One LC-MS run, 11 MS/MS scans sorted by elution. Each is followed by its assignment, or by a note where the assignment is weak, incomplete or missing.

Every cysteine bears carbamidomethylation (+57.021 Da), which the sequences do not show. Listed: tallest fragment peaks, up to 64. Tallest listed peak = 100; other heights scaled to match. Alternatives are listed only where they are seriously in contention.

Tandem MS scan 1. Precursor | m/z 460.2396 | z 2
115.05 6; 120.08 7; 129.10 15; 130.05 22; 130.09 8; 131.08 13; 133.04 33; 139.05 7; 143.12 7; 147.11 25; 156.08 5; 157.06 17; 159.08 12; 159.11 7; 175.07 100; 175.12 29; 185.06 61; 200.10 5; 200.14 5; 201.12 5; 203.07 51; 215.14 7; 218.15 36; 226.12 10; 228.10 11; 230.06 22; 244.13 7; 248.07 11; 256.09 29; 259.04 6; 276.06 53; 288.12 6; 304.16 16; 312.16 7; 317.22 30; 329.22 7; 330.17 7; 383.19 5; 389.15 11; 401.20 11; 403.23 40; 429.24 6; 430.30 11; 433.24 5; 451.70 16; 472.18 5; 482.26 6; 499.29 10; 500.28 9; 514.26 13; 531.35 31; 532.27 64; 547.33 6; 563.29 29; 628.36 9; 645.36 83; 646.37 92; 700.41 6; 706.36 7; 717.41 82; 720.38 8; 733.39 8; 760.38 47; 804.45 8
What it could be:
1. DSADTIVAK | confident
Molecular formula: C38H66N10O16; Explained intensity: 49%; Bonds covered: 8 of 8
What each peak is: 129.10 y1-H2O; 130.09 y1-NH3; 131.08 int. SA-CO; 147.11 y1; 159.08 int. SA; 175.07 a2; 185.06 b2-H2O; 200.14 y2-H2O; 201.12 y2-NH3; 203.07 b2; 215.14 int. TI; 218.15 y2; 256.09 b3-H2O; 288.12 int. ADT; 312.16 int. DTI-H2O; 317.22 y3; 330.17 int. DTI; 401.20 int. ADTI; 429.24 int. DTIV; 430.30 y4; 531.35 y5; 646.37 y6; 717.41 y7; 804.45 y8

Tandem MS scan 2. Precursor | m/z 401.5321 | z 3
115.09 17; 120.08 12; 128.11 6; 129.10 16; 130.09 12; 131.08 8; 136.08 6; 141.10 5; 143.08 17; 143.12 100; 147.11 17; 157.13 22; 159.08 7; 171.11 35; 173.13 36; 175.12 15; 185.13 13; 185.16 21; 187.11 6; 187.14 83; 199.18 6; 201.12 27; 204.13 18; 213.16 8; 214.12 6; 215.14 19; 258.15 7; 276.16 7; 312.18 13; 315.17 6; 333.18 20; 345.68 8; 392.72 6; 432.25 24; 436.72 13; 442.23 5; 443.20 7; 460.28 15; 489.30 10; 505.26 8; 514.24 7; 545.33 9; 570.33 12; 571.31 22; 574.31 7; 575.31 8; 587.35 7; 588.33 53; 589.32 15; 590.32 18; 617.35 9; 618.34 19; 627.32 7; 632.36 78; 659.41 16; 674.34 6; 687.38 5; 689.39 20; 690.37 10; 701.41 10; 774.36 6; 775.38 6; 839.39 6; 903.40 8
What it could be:
1. VTVEM(ox)LSDHR | fairly confident
Molecular formula: C49H83N15O18S; Explained intensity: 12%; Bonds covered: 7 of 9
What each peak is: 173.13 a2; 175.12 y1; 201.12 b2; 312.18 y2; 443.20 y7-H2O++; 514.24 y4; 627.32 y5; 774.36 y6; 903.40 y7

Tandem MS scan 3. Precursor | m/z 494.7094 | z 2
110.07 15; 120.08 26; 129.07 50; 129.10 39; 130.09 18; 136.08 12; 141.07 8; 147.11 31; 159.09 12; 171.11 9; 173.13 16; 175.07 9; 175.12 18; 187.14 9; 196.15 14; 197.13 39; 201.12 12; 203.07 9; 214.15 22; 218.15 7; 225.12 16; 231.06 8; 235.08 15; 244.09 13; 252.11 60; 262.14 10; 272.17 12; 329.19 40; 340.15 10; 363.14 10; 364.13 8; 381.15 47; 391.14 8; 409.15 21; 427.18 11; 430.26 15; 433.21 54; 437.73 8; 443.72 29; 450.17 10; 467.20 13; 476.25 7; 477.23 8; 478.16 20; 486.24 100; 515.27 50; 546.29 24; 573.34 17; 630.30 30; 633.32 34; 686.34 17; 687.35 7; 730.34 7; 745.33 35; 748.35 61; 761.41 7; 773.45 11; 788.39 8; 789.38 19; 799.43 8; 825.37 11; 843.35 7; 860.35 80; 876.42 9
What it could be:
1. GADDDWGPR | confident
Molecular formula: C41H57N13O16; Explained intensity: 25%; Bonds covered: 7 of 8
What each peak is: 129.07 b2; 159.09 immonium W; 175.12 y1; 244.09 b3; 272.17 y2; 329.19 y3; 515.27 y4; 630.30 y5; 745.33 y6; 860.35 y7

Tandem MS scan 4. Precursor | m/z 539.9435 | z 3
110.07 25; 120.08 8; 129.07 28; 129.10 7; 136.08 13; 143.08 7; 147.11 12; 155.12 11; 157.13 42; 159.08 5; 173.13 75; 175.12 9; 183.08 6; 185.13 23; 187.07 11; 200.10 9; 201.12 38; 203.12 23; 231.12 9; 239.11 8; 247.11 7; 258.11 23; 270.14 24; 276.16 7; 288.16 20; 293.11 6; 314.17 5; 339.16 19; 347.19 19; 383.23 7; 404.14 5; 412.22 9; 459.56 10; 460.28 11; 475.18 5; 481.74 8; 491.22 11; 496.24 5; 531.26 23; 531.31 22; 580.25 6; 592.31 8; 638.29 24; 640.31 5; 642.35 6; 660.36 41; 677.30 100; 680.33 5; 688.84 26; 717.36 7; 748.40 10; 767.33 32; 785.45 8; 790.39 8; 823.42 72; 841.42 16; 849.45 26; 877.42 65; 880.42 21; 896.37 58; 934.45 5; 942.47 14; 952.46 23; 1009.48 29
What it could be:
1. AAVPTIQHCLDHGAK | fairly confident
Molecular formula: C69H112N22O21S; Explained intensity: 11%; Bonds covered: 4 of 14
What each peak is: 110.07 immonium H; 129.10 y1-H2O; 143.08 b2; 147.11 y1; 201.12 y2-NH3; 459.56 y12+++; 640.31 y11++; 680.33 y12-NH3++; 688.84 y12++
Probable co-eluting peptide: ALEEFNSDR (2+), giving 175.12 y1; 185.13 b2; 314.17 b3; 491.22 y4; 638.29 y5; 767.33 y6; 896.37 y7

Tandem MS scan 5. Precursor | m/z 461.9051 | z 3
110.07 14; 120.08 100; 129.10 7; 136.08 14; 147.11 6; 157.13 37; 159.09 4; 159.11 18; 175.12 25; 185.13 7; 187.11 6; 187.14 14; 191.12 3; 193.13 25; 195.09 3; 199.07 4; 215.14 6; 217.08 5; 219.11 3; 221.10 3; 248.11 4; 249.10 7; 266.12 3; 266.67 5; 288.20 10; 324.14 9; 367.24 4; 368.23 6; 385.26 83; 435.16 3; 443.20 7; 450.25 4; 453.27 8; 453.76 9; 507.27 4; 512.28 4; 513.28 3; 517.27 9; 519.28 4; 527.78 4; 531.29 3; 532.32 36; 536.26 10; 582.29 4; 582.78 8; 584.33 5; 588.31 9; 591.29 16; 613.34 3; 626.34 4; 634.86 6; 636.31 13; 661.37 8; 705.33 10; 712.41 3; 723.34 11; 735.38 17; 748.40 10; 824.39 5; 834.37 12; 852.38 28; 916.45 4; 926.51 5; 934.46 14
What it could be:
1. ALQHGESEFPLR | confident
Molecular formula: C61H94N18O19; Explained intensity: 70%; Bonds covered: 10 of 11
What each peak is: 110.07 immonium H; 120.08 immonium F; 157.13 a2; 175.12 y1; 185.13 b2; 193.13 y3++; 195.09 int. HG; 199.07 int. ES-H2O; 217.08 int. ES; 266.12 int. QH; 266.67 y4++; 288.20 y2; 367.24 y3-H2O; 368.23 y3-NH3; 385.26 y3; 450.25 b4; 507.27 b5; 532.32 y4; 536.26 y9++; 591.29 y10-H2O++; 636.31 b6; 661.37 y5; 705.33 b7-H2O; 723.34 b7; 748.40 y6; 824.39 a8; 834.37 b8-H2O; 852.38 b8; 916.45 y8-H2O; 934.46 y8

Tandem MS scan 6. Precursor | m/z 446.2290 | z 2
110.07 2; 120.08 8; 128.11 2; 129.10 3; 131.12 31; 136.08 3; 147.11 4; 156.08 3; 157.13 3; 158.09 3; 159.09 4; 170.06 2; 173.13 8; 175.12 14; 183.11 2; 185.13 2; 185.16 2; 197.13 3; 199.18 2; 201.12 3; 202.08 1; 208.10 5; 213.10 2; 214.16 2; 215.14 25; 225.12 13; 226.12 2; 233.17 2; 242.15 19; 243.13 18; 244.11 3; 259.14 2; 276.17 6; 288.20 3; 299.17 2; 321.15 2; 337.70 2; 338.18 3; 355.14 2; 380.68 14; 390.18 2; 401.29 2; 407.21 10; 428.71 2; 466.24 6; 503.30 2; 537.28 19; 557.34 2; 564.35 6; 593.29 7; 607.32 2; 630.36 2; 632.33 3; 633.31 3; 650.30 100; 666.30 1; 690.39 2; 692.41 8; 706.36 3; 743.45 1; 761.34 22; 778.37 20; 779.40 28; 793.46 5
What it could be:
1. LQGWMTR | confident
Molecular formula: C39H62N12O10S; Explained intensity: 50%; Bonds covered: 6 of 6
What each peak is: 158.09 y1-NH3; 159.09 immonium W; 175.12 y1; 214.16 a2; 225.12 b2-NH3; 242.15 b2; 244.11 int. GW; 259.14 y2-NH3; 276.17 y2; 299.17 b3; 380.68 y6-H2O++; 390.18 y3-NH3; 407.21 y3; 593.29 y4; 650.30 y5; 761.34 y6-NH3; 778.37 y6

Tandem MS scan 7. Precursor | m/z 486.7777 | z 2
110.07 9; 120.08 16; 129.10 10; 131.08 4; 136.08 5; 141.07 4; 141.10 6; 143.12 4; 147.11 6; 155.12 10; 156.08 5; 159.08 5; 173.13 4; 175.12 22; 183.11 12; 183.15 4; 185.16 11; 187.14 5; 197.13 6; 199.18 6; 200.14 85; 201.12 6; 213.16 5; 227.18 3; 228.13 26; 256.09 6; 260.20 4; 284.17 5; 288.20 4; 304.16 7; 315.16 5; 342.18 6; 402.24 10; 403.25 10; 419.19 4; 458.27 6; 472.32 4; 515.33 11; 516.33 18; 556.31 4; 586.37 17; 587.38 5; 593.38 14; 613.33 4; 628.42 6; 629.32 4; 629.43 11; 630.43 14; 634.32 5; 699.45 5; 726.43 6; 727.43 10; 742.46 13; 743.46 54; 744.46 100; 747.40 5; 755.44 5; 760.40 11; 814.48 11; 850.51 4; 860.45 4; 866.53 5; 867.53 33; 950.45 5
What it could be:
1. GTDINAIIR | tentative
2. GTDINALIR | tentative
What each peak is for the first candidate: 131.08 a2; 141.07 b2-H2O; 159.08 b2; 175.12 y1; 256.09 b3-H2O; 288.20 y2; 458.27 y8++; 472.32 y4; 586.37 y5; 699.45 y6; 814.48 y7
Probable co-eluting peptide: NINLIVQR (2+), giving 228.13 b2; 342.18 b3; 402.24 y3; 515.33 y4; 742.46 y6

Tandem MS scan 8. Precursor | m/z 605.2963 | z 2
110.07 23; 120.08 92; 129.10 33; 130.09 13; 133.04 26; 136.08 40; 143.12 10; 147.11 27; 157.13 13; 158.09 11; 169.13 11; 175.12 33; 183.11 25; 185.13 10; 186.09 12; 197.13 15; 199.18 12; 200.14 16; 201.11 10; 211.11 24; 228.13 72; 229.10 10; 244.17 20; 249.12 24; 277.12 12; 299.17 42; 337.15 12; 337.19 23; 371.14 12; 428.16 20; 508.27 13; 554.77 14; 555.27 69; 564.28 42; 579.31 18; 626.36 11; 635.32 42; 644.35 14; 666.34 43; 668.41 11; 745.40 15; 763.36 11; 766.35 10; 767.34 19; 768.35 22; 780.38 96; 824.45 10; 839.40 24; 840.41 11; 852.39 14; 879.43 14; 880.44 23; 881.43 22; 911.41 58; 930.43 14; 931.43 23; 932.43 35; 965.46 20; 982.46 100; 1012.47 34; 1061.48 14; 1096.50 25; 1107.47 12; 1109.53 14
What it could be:
1. LNAMNSAFWR | confident
Molecular formula: C54H80N16O14S; Explained intensity: 41%; Bonds covered: 8 of 9
What each peak is: 120.08 immonium F; 158.09 y1-NH3; 175.12 y1; 186.09 int. NA; 200.14 a2; 211.11 b2-NH3; 228.13 b2; 299.17 b3; 508.27 y3; 579.31 y4; 666.34 y5; 763.36 y6-NH3; 780.38 y6; 911.41 y7; 982.46 y8; 1096.50 y9

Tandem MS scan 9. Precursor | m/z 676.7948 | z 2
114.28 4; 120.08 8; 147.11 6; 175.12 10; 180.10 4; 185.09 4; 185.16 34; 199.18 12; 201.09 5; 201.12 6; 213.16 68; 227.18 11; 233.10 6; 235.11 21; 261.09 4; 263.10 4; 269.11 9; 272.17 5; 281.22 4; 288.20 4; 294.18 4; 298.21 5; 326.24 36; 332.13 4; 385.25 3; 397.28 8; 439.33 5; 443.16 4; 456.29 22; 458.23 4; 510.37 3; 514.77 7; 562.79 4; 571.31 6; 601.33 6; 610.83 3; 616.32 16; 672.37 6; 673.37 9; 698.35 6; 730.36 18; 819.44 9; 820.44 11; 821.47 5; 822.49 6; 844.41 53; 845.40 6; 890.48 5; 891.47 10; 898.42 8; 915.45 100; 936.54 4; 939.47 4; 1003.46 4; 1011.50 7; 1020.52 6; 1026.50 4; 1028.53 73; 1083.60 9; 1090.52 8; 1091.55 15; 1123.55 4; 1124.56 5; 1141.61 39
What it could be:
1. DFSGTM(ox)GFAEFK | fairly confident
Molecular formula: C61H85N13O20S; Explained intensity: 8%; Bonds covered: 6 of 11
What each peak is: 120.08 immonium F; 147.11 y1; 235.11 a2; 263.10 b2; 294.18 y2; 332.13 b3-H2O; 698.35 y6; 845.40 y7; 1003.46 y9; 1026.50 y10-CH4SO
Probable co-eluting peptide: LVILANNCPALR (2+), giving 175.12 y1; 213.16 b2; 288.20 y2; 326.24 b3; 439.33 b4; 456.29 y4; 510.37 b5; 616.32 y5; 730.36 y6; 844.41 y7; 915.45 y8; 1028.53 y9; 1141.61 y10

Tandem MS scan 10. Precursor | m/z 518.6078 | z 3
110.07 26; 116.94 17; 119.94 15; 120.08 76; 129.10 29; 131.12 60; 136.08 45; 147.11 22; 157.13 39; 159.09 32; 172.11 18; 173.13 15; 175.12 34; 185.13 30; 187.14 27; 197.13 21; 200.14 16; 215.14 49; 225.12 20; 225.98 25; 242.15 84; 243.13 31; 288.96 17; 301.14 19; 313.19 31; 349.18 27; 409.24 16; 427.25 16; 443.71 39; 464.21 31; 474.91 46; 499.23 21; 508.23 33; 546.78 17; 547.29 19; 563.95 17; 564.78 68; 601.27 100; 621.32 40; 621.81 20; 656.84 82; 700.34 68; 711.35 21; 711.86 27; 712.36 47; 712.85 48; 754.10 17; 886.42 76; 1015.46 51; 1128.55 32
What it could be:
1. IQALLEWVHDSSR | confident
Molecular formula: C69H108N20O21; Explained intensity: 68%; Bonds covered: 10 of 12
What each peak is: 110.07 immonium H; 157.13 int. AL-CO; 159.09 immonium W; 175.12 y1; 185.13 int. AL; 215.14 int. LE-CO; 225.12 b2-NH3; 242.15 b2; 243.13 int. LE; 301.14 y5++; 313.19 b3; 349.18 y3; 409.24 b4-NH3; 427.25 int. ALLE; 443.71 y7++; 464.21 y4; 499.23 y8-H2O++; 508.23 y8++; 564.78 y9++; 601.27 y5; 621.32 y10++; 656.84 y11++; 700.34 y6; 711.86 y12-H2O++; 712.36 y12-NH3++; 712.85 y12-NH3++ iso1; 886.42 y7; 1015.46 y8; 1128.55 y9

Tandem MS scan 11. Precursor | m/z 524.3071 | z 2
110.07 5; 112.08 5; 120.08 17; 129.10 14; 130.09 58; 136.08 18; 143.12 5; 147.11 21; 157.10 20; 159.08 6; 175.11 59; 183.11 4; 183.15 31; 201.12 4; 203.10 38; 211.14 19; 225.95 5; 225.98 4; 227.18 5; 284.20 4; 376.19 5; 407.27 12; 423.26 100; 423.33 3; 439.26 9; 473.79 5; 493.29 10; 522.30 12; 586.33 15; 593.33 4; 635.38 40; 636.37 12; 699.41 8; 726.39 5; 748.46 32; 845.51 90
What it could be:
1. TTPLLDFLK | confident
Molecular formula: C50H82N10O14; Explained intensity: 82%; Bonds covered: 7 of 8
What each peak is: 120.08 immonium F; 129.10 y1-H2O; 130.09 y1-NH3; 147.11 y1; 175.11 a2; 183.15 int. PL-CO; 203.10 b2; 211.14 int. PL; 227.18 int. LL; 376.19 int. LDF; 407.27 y3; 423.26 y7++; 439.26 int. PLLD; 473.79 y8++; 522.30 y4; 635.38 y5; 699.41 int. PLLDFL; 748.46 y6; 845.51 y7

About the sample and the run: The sample is from Scophthalmus maximus. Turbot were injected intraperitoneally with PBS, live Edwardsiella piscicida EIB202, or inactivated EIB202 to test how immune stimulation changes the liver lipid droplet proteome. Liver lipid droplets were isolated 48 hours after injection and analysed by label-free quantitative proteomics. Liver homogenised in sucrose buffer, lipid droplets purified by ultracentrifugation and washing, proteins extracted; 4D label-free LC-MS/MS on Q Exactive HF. Peptides were generated by digestion with trypsin. How were the spectra acquired? On Q Exactive HF, using HCD.